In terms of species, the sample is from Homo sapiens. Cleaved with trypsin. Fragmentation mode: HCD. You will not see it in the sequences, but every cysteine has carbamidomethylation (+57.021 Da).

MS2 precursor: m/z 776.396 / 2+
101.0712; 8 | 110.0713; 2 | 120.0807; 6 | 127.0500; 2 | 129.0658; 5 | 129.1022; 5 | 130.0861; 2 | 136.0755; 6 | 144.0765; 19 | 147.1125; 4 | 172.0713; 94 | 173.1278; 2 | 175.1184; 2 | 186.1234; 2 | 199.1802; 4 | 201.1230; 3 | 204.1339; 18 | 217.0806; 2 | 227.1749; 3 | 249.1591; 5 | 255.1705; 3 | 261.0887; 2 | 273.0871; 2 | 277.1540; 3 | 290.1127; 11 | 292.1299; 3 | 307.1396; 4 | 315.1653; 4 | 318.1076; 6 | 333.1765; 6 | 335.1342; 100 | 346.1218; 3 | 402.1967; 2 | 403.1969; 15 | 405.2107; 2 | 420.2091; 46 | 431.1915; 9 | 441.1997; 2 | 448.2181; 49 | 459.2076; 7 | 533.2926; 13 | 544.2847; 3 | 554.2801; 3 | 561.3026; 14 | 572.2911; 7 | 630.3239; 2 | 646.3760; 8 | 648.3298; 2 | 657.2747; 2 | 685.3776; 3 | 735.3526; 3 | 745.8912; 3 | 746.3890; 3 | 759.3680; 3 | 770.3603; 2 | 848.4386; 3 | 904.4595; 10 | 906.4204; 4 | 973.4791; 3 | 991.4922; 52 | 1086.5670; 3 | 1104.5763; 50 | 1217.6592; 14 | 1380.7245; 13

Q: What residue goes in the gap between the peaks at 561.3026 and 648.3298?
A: Gap: 87.0272 | Match: serine (S) | Residue mass: 87.0320

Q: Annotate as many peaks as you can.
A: 147.1125 [y1] | 204.1339 [y2] | 333.1765 [y3] | 420.2091 [y4] | 533.2926 [y5] | 646.3760 [y6] | 904.4595 [y8] | 991.4922 [y9] | 1104.5763 [y10] | 1217.6592 [y11] | 1380.7245 [y12] | 172.0713 [b1] | 335.1342 [b2] | 448.2181 [b3] | 561.3026 [b4] | 648.3298 [b5] | 906.4204 [b7] | 129.1022 [y1-H2O] | 130.0861 [y1-NH3] | 186.1234 [y2-H2O] | 315.1653 [y3-H2O] | 402.1967 [y4-H2O] | 973.4791 [y9-H2O] | 1086.5670 [y10-H2O] | 318.1076 [b2-NH3] | 431.1915 [b3-NH3] | 630.3239 [b5-H2O] | 759.3680 [b6-H2O] | 144.0765 [a1] | 307.1396 [a2] | 173.1278 [int IS-CO] | 199.1802 [int II-CO] | 201.1230 [int IS] | 217.0806 [int SE] | 227.1749 [int II] | 249.1591 [int YI-CO] | 277.1540 [int YI] | 346.1218 [int SEE] | 459.2076 [int ISEE] | 101.0712 [immonium Q] | 136.0755 [immonium Y]

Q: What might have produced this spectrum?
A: (carb)-QYIISEELISEGK
Match probability: 99%

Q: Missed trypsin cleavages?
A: Count: 0.